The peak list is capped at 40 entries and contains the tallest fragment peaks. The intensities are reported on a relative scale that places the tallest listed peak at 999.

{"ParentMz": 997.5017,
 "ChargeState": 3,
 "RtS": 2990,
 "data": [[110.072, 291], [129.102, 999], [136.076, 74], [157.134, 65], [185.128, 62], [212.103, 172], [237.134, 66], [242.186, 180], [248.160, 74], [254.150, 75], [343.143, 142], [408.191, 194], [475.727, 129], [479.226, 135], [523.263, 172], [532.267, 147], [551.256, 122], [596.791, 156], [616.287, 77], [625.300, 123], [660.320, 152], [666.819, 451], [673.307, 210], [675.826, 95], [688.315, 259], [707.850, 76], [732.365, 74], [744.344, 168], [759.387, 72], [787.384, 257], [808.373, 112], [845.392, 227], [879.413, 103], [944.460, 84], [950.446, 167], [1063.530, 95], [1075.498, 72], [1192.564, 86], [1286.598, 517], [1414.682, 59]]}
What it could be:
  ALNDHHVYLEGTLLKPNMVTAGHAC[Carbamidomethyl]TK (0.99)
Modified residues: carbamidomethylation on C25; Theoretical neutral mass: 2989.4902 Da; Error: -2.3 ppm; Explained intensity: 96%; Bonds covered: 21 of 26; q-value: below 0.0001; Protein: Fructose-bisphosphate aldolase B (Aldob, Q91Y97); Protein positions: 216-242; Neutral mass: 2989.483 Da
Assignments:
248.160 → y2
408.191 → y3
479.226 → y4
616.287 → y5
673.307 → y6
744.344 → y7
845.392 → y8
944.460 → y9
1075.498 → y10
1286.598 → y12
1414.682 → y13
707.850 → y13^2
185.128 → b2
551.256 → b5
688.315 → b6
787.384 → b7
950.446 → b8
475.727 → b8^2
1063.530 → b9
532.267 → b9^2
1192.564 → b10
596.791 → b10^2
625.300 → b11^2
675.826 → b12^2
732.365 → b13^2
129.102 → y1-H2O
523.263 → b9-H2O^2
666.819 → b12-H2O^2
157.134 → a2
660.320 → a6
759.387 → a7
212.103 → int(PN)
237.134 → int(HV)
242.186 → int(LK)
343.143 → int(PNM)
110.072 → immonium H
136.076 → immonium Y

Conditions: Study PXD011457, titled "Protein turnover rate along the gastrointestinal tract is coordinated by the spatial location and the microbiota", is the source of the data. Sample from Mus musculus. Sample details: fraction: SAX fraction pH 3. The peptides come from proteins digested with trypsin. Fragmented by HCD.